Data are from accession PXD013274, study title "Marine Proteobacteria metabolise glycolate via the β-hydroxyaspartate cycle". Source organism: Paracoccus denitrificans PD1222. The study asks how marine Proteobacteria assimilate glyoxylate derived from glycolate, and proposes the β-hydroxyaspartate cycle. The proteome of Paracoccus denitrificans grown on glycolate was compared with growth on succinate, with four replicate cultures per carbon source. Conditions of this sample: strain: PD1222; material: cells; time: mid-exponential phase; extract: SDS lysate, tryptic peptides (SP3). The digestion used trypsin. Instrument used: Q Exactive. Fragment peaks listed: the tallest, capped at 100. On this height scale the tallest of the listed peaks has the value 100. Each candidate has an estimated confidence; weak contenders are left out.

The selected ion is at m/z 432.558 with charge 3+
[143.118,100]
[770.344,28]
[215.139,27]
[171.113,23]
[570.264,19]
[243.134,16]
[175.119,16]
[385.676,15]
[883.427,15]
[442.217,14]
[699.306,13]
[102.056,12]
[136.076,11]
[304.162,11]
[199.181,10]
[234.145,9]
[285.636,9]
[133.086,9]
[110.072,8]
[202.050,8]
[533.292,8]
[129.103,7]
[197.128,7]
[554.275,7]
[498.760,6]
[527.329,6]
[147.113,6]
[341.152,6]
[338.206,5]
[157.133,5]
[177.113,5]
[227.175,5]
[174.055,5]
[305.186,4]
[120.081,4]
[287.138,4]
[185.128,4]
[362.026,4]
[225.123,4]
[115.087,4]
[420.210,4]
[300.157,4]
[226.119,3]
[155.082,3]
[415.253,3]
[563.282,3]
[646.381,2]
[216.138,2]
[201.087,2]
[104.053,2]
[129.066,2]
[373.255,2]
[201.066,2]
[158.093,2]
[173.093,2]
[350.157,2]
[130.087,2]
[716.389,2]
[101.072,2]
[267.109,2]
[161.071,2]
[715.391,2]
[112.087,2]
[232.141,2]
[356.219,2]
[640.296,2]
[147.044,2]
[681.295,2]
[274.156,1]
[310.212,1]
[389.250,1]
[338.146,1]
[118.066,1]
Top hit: GLELLAEHEER (prob. 99%)
Modifications: none
Intensity explained: 74%
Backbone bonds with an ion: 8 of 10
Protein: Putative cytochrome c-type biogenesis protein, CycH (Pden_0511, A1AZC9)
Species: Paracoccus denitrificans
Observed mass: 1294.652 Da
Order taken from the database: G1-L2, H8-E9
Ions assigned: 175.119 is y1 +R; 304.162 is y2 +E; 570.264 is y4 +HE; 285.636 is y4++; 699.306 is y5 +E; 350.157 is y5++; 770.344 is y6 +A; 385.676 is y6++; 883.427 is y7 +L; 442.217 is y7++; 498.760 is y8++ +L; 563.282 is y9++ +E; 171.113 is b2 +GL; 300.157 is b3 +E; 158.093 is y1-NH3; 287.138 is y2-NH3; 681.295 is y5-H2O; 341.152 is y5-H2O++; 554.275 is y9-H2O++; 143.118 is a2; 157.133 is int. LA-CO; 173.093 is int. AE-CO; 185.128 is int. LA; 199.181 is int. LL-CO; 201.087 is int. AE; 215.139 is int. LE-CO; 225.123 is int. LE-H2O; 227.175 is int. LL; 243.134 is int. LE; 267.109 is int. EH; 338.146 is int. AEH; 338.206 is int. LEL-H2O; 356.219 is int. LEL; 102.056 is immonium E; 110.072 is immonium H; 112.087 is immonium R-NH3